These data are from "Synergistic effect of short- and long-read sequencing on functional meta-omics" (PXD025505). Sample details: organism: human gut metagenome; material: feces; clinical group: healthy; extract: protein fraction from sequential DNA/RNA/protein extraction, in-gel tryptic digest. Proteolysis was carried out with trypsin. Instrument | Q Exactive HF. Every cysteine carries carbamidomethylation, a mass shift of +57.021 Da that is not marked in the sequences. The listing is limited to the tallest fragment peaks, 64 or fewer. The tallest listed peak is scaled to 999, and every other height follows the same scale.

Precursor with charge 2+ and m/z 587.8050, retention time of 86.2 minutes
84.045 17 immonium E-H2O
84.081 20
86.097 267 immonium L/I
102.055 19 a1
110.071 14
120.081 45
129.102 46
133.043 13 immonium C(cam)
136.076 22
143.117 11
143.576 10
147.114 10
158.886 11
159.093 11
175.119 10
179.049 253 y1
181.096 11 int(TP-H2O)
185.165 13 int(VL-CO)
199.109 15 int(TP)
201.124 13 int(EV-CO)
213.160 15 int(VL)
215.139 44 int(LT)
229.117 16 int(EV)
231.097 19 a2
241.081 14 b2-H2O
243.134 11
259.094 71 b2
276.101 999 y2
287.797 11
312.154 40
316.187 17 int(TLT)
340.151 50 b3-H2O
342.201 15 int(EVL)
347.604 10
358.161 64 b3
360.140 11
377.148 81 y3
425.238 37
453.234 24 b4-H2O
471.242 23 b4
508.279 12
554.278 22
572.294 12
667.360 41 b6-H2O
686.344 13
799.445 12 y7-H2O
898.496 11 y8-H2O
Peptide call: EEVLLTLTPC (very likely)
Precursor error: +0.3 ppm
Bond coverage: 6 of 9
Order not fixed by the main ion series: L5-L7